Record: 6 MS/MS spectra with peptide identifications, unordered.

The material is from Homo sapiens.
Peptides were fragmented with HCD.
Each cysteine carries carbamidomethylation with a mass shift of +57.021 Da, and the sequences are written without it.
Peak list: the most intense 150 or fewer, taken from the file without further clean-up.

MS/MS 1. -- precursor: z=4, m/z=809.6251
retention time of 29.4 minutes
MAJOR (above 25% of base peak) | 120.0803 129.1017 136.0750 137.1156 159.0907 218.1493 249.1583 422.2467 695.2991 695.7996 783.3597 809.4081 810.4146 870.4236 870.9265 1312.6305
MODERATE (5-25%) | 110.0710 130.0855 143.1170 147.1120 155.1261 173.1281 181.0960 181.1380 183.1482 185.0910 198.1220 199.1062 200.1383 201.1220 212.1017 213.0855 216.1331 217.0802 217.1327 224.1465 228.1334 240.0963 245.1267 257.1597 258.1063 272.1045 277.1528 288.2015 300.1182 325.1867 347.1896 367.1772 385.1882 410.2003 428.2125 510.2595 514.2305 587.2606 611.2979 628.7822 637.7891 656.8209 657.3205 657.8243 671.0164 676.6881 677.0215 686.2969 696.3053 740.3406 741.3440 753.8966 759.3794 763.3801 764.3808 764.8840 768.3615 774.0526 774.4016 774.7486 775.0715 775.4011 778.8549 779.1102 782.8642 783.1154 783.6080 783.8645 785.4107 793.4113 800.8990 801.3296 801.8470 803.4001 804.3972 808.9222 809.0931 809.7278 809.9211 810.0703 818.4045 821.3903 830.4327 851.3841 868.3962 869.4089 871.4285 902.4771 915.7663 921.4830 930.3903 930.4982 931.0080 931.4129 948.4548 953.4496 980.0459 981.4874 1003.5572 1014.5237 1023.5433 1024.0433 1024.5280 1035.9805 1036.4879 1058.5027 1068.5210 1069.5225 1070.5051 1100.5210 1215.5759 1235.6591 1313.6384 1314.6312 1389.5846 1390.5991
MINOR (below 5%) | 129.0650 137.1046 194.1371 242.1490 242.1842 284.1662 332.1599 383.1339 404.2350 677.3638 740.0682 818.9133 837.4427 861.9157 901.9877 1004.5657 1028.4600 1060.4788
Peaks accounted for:
| m/z | ion |
|---|---|
| 120.0803 | imm F |
| 129.1017 | y1-H2O |
| 130.0855 | y1-NH3 |
| 136.0750 | imm Y |
| 147.1120 | y1 |
| 200.1383 | y2-H2O |
| 201.1220 | y2-NH3 |
| 218.1493 | y2 |
| 300.1182 | internal PDS |
| 332.1599 | internal PFS |
| 347.1896 | y3 |
| 428.2125 | internal PDSK |
| 510.2595 | y4 |
| 611.2979 | y5 |
| 656.8209 | y11 2+ |
| 657.3205 | y11 2+ M+1 |
| 657.8243 | y11 2+ M+2 |
| 740.3406 | y6 |
| 741.3440 | y6 M+1 |
| 764.3808 | y13 2+ |
| 764.8840 | y13 2+ M+1 |
| 851.3841 | y7-NH3 |
| 861.9157 | y15-NH3 2+ |
| 868.3962 | y7 |
| 870.4236 | y15 2+ |
| 870.9265 | y15 2+ M+1 |
| 871.4285 | y15 2+ M+2 |
| 931.4129 | y24 3+ |
| 981.4874 | y8 |
| 1035.9805 | y18 2+ |
| 1036.4879 | y18 2+ M+1 |
| 1068.5210 | y9 |
| 1069.5225 | y9 M+1 |
| 1215.5759 | y10 |
| 1312.6305 | y11 |
| 1313.6384 | y11 M+1 |
| 1314.6312 | y11 M+2 |
Proposed peptide: [+42.0106]-CKLEEMGFKDTDPDSKPFSLQETYEAK
Confidence: 0.95

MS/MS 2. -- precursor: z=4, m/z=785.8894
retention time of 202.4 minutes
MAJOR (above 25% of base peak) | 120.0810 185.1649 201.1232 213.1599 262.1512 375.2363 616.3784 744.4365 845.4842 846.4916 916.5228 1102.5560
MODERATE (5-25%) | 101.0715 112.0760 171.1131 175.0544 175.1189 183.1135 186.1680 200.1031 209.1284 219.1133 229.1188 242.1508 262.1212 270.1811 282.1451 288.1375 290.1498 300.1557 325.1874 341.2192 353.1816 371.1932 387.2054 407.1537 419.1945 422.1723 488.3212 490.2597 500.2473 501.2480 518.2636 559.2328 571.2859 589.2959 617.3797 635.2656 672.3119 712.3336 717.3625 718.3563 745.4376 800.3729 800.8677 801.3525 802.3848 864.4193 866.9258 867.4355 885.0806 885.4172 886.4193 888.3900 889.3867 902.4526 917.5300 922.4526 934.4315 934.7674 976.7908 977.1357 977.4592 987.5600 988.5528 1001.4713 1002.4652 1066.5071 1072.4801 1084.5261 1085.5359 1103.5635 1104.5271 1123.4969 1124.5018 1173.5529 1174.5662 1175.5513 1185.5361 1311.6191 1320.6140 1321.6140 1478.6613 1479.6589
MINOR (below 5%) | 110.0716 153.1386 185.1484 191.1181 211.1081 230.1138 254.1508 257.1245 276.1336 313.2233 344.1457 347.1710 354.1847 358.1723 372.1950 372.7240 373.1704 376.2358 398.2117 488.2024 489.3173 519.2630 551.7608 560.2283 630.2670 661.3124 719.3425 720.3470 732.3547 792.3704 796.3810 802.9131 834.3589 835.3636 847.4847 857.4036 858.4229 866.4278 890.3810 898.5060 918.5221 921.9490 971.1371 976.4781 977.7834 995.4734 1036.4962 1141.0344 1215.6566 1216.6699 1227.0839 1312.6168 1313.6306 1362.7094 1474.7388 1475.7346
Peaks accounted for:
| m/z | ion |
|---|---|
| 101.0715 | imm Q |
| 120.0810 | imm F |
| 175.1189 | y1 |
| 242.1508 | internal VAA |
| 262.1512 | y2 |
| 282.1451 | internal EVA-H2O |
| 290.1498 | internal AAF |
| 300.1557 | internal EVA |
| 344.1457 | internal DLD |
| 347.1710 | internal FAQ |
| 358.1723 | internal TQQ |
| 371.1932 | internal EVAA |
| 372.1950 | internal EVAA M+1 |
| 372.7240 | y6 2+ |
| 373.1704 | internal GSDL |
| 375.2363 | y3 |
| 376.2358 | y3 M+1 |
| 407.1537 | internal FGSD |
| 488.3212 | y4 |
| 616.3784 | y5 |
| 617.3797 | y5 M+1 |
| 744.4365 | y6 |
| 745.4376 | y6 M+1 |
| 845.4842 | y7 |
| 846.4916 | y7 M+1 |
| 866.9258 | y16-NH3 2+ |
| 898.5060 | y8-H2O |
| 902.4526 | y17-NH3 2+ |
| 916.5228 | y8 |
| 917.5300 | y8 M+1 |
| 987.5600 | y9 |
| 1102.5560 | b9 |
| 1103.5635 | b9 M+1 |
| 1104.5271 | b20-NH3 2+ |
| 1474.7388 | y14 |
| 1475.7346 | y14 M+1 |
Proposed peptide: [+42.0106]-ELAQYREVAAFAQFGSDLDAATQQLLSR
Confidence: 0.90

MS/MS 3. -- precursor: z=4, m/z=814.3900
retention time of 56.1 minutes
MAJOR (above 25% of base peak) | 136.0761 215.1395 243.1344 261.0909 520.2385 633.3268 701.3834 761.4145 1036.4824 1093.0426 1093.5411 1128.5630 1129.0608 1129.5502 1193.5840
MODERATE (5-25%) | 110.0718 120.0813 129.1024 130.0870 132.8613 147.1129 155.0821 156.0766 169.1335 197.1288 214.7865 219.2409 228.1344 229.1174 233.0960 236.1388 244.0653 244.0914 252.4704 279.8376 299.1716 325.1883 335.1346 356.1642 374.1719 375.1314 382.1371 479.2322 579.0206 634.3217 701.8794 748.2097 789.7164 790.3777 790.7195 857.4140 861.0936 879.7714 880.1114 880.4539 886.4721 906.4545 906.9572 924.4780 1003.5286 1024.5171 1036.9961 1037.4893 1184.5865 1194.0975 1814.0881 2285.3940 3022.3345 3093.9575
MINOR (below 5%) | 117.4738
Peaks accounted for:
| m/z | ion |
|---|---|
| 110.0718 | imm H |
| 120.0813 | imm F |
| 136.0761 | imm Y |
| 156.0766 | y1 |
| 215.1395 | a2 |
| 228.1344 | internal GGI |
| 243.1344 | b2 |
| 299.1716 | internal VQA |
| 325.1883 | internal PVQ |
| 356.1642 | b3-H2O |
| 374.1719 | b3 |
| 375.1314 | internal MEN |
| 382.1371 | internal HED |
| 879.7714 | y23 3+ |
| 880.1114 | y23 3+ M+1 |
| 880.4539 | y23 3+ M+2 |
| 906.4545 | y15 2+ |
| 906.9572 | y15 2+ M+1 |
| 1036.4824 | y17 2+ |
| 1093.0426 | y18 2+ |
| 1093.5411 | y18 2+ M+1 |
| 1128.5630 | y19 2+ |
| 1129.0608 | y19 2+ M+1 |
| 1184.5865 | y10 |
Proposed peptide: ELMENGPVQALMEVHEDFFLYKGGIYSH via the M+1 peak
Confidence: 0.85
Runners-up: ELMEN[+0.9840]GPVQALMEVHEDFFLYKGGIYSH, 0.05

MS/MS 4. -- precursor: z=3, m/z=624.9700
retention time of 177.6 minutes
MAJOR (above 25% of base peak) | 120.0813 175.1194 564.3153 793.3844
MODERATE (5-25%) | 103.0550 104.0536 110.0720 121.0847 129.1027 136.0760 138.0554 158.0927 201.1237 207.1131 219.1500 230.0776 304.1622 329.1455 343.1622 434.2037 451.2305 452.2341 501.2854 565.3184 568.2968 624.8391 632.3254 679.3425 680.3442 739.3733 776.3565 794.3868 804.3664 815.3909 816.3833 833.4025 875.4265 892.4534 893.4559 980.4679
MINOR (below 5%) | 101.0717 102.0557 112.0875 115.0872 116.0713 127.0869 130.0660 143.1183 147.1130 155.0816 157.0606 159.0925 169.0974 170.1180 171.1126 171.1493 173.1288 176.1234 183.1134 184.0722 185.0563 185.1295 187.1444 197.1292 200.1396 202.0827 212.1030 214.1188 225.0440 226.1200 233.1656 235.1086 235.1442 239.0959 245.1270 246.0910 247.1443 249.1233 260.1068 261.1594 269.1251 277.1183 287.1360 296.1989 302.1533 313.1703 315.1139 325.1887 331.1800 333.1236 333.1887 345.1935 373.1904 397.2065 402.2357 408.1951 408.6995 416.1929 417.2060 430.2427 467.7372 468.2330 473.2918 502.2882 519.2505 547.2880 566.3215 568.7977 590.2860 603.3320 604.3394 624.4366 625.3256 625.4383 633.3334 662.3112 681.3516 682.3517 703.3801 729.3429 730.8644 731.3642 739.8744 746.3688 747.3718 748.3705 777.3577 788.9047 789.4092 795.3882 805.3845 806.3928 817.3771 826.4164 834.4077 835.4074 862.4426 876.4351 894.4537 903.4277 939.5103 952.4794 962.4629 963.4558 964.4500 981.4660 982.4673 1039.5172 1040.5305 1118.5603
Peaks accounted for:
| m/z | ion |
|---|---|
| 102.0557 | imm E |
| 104.0536 | imm M |
| 112.0875 | imm R-NH3 |
| 120.0813 | imm F |
| 121.0847 | imm F M+1 |
| 143.1183 | internal GI-CO |
| 158.0927 | y1-NH3 |
| 171.1126 | internal GI |
| 175.1194 | y1 |
| 176.1234 | y1 M+1 |
| 183.1134 | b2-NH3 |
| 184.0722 | internal NS-H2O |
| 200.1396 | b2 |
| 202.0827 | internal NS |
| 207.1131 | internal SF-CO |
| 214.1188 | internal VN |
| 219.1500 | internal FV-CO |
| 226.1200 | y3 2+ |
| 230.0776 | internal ND |
| 233.1656 | internal IF-CO |
| 235.1086 | internal SF |
| 246.0910 | internal MN |
| 247.1443 | internal FV |
| 249.1233 | internal FE-CO |
| 260.1068 | internal AMG |
| 261.1594 | internal IF |
| 277.1183 | internal FE |
| 287.1360 | y2-NH3 |
| 302.1533 | internal MGI |
| 304.1622 | y2 |
| 313.1703 | b3-H2O |
| 315.1139 | internal MNS-H2O |
| 329.1455 | internal VND |
| 331.1800 | b3 |
| 333.1236 | internal MNS |
| 343.1622 | internal NDI |
| 373.1904 | internal AMGI |
| 408.1951 | b8-H2O 2+ |
| 408.6995 | b8-H2O 2+ M+1 |
| 417.2060 | b8 2+ |
| 434.2037 | y3-NH3 |
| 451.2305 | y3 |
| 452.2341 | y3 M+1 |
| 473.2918 | a5 |
| 501.2854 | b5 |
| 502.2882 | b5 M+1 |
| 547.2880 | y4-NH3 |
| 564.3153 | y4 |
| 565.3184 | y4 M+1 |
| 566.3215 | y4 M+2 |
| 632.3254 | b6 |
| 633.3334 | b6 M+1 |
| 662.3112 | y5-NH3 |
| 679.3425 | y5 |
| 680.3442 | y5 M+1 |
| 681.3516 | y5 M+2 |
| 729.3429 | b7-NH3 |
| 746.3688 | b7 |
| 747.3718 | b7 M+1 |
| 748.3705 | b7 M+2 |
| 776.3565 | y6-NH3 |
| 777.3577 | y6-NH3 M+1 |
| 793.3844 | y6 |
| 794.3868 | y6 M+1 |
| 795.3882 | y6 M+2 |
| 815.3909 | b8-H2O |
| 816.3833 | b8-NH3 |
| 833.4025 | b8 |
| 834.4077 | b8 M+1 |
| 835.4074 | b8 M+2 |
| 875.4265 | y7-NH3 |
| 876.4351 | y7-NH3 M+1 |
| 892.4534 | y7 |
| 893.4559 | y7 M+1 |
| 894.4537 | y7 M+2 |
| 952.4794 | a9 |
| 962.4629 | b9-H2O |
| 980.4679 | b9 |
| 981.4660 | b9 M+1 |
| 982.4673 | b9 M+2 |
| 1039.5172 | y8 |
Proposed peptide: KAMGIMNSFVNDIFER via the M+1 peak
Confidence: 0.90

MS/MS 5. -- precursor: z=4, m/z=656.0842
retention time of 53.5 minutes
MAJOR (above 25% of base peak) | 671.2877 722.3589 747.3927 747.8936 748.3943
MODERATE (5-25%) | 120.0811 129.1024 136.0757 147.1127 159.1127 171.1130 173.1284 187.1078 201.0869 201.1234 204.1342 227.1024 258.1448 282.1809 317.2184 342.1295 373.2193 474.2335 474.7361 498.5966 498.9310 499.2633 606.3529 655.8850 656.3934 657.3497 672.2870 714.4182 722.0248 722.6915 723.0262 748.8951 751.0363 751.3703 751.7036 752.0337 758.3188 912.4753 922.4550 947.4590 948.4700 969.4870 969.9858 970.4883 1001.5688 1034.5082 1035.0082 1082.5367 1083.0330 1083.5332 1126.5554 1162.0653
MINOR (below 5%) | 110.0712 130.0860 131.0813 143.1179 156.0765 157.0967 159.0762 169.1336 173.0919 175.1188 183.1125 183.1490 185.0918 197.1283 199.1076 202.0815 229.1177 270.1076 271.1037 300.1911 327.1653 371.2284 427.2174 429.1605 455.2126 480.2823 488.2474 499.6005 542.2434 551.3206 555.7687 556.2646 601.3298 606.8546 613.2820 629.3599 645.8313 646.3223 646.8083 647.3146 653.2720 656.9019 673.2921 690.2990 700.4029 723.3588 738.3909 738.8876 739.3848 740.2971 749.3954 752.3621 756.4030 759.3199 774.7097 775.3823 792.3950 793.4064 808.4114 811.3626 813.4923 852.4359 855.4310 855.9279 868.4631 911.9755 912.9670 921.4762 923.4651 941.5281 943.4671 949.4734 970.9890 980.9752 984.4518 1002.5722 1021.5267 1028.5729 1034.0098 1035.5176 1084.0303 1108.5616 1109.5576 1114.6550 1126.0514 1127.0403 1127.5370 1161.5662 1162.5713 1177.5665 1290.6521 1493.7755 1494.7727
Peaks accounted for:
| m/z | ion |
|---|---|
| 110.0712 | imm H |
| 156.0765 | y1 |
| 173.1284 | a2 |
| 183.1125 | b2-H2O |
| 201.1234 | b2 |
| 258.1448 | internal SVA |
| 282.1809 | b3-H2O |
| 300.1911 | b3 |
| 342.1295 | internal PED |
| 371.2284 | b4 |
| 427.2174 | internal LTDP |
| 429.1605 | internal SPED |
| 455.2126 | internal PEDL |
| 498.5966 | y12 3+ |
| 498.9310 | y12 3+ M+1 |
| 499.2633 | y12 3+ M+2 |
| 499.6005 | y12 3+ M+3 |
| 722.0248 | y18 3+ |
| 722.3589 | y18 3+ M+1 |
| 722.6915 | y18 3+ M+2 |
| 723.0262 | y18 3+ M+3 |
| 738.3909 | y12-H2O 2+ |
| 738.8876 | y12-H2O 2+ M+1 |
| 739.3848 | y12-H2O 2+ M+2 |
| 747.3927 | y12 2+ |
| 747.8936 | y12 2+ M+1 |
| 748.3943 | y12 2+ M+2 |
| 748.8951 | y12 2+ M+3 |
| 751.0363 | y19 3+ |
| 751.3703 | y19 3+ M+1 |
| 751.7036 | y19 3+ M+2 |
| 752.0337 | y19 3+ M+3 |
| 774.7097 | y20 3+ |
| 855.4310 | y14 2+ |
| 855.9279 | y14 2+ M+1 |
| 911.9755 | y15 2+ |
| 912.4753 | b9 |
| 969.4870 | y16 2+ |
| 969.9858 | y16 2+ M+1 |
| 970.4883 | y16 2+ M+2 |
| 970.9890 | y16 2+ M+3 |
| 1034.0098 | y17 2+ |
| 1034.5082 | y17 2+ M+1 |
| 1035.0082 | y17 2+ M+2 |
| 1035.5176 | y17 2+ M+3 |
| 1082.5367 | y18 2+ |
| 1083.0330 | y18 2+ M+1 |
| 1083.5332 | y18 2+ M+2 |
| 1084.0303 | y18 2+ M+3 |
| 1126.0514 | y19 2+ |
| 1126.5554 | y19 2+ M+1 |
| 1161.5662 | y20 2+ |
| 1162.0653 | y20 2+ M+1 |
| 1162.5713 | y20 2+ M+2 |
| 1493.7755 | y12 |
| 1494.7727 | y12 M+1 |
Proposed peptide: LSVASPEDLTDPRVAERLM[+15.9949]QQLH
Confidence: 0.90

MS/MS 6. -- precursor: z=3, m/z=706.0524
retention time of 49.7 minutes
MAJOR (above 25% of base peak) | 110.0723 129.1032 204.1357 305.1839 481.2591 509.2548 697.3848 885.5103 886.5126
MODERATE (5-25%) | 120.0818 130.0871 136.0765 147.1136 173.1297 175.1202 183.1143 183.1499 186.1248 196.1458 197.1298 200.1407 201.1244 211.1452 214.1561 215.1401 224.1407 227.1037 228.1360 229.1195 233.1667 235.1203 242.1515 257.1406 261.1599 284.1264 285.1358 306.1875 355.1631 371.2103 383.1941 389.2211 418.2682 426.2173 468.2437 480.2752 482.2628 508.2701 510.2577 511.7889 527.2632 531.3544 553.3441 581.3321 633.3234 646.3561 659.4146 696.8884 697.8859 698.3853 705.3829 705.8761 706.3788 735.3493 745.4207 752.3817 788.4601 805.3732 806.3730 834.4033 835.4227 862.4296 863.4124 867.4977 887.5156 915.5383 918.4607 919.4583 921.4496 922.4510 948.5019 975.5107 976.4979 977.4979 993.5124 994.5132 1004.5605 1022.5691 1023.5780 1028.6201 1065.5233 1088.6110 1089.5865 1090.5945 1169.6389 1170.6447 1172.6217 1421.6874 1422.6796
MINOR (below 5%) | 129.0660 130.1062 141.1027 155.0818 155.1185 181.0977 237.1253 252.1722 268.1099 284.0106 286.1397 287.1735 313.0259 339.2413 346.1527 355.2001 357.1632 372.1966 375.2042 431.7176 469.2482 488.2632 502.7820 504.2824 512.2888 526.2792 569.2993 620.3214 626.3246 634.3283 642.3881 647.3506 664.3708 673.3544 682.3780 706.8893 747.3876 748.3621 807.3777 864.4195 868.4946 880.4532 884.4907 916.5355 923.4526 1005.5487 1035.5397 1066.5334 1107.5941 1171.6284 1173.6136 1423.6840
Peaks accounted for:
| m/z | ion |
|---|---|
| 110.0723 | imm H |
| 120.0818 | imm F |
| 129.1032 | y1-H2O |
| 130.0871 | y1-NH3 |
| 130.1062 | y1-H2O M+1 |
| 136.0765 | imm Y |
| 147.1136 | y1 |
| 186.1248 | y2-H2O |
| 201.1244 | y4-NH3 2+ |
| 204.1357 | y2 |
| 287.1735 | y3-H2O |
| 305.1839 | y3 |
| 306.1875 | y3 M+1 |
| 355.1631 | internal PEQ |
| 418.2682 | y4 |
| 502.7820 | y9-H2O 2+ |
| 511.7889 | y9 2+ |
| 512.2888 | y9 2+ M+1 |
| 527.2632 | internal Q[+0.9840]LFH |
| 531.3544 | y5 |
| 581.3321 | internal PEQLI |
| 642.3881 | y6-NH3 |
| 659.4146 | y6 |
| 682.3780 | internal PEQLIT |
| 697.3848 | y12-H2O 2+ |
| 697.8859 | y12-H2O 2+ M+1 |
| 698.3853 | y12-H2O 2+ M+2 |
| 788.4601 | y7 |
| 867.4977 | y8-H2O |
| 868.4946 | y8-H2O M+1 |
| 885.5103 | y8 |
| 886.5126 | y8 M+1 |
| 887.5156 | y8 M+2 |
| 948.5019 | b16-NH3 2+ |
| 1004.5605 | y9-H2O |
| 1005.5487 | y9-NH3 |
| 1022.5691 | y9 |
| 1023.5780 | y9 M+1 |
| 1169.6389 | y10 |
| 1170.6447 | y10 M+1 |
Proposed peptide: RAGTYRQ[+0.9840]LFHPEQLITGK
Confidence: 0.95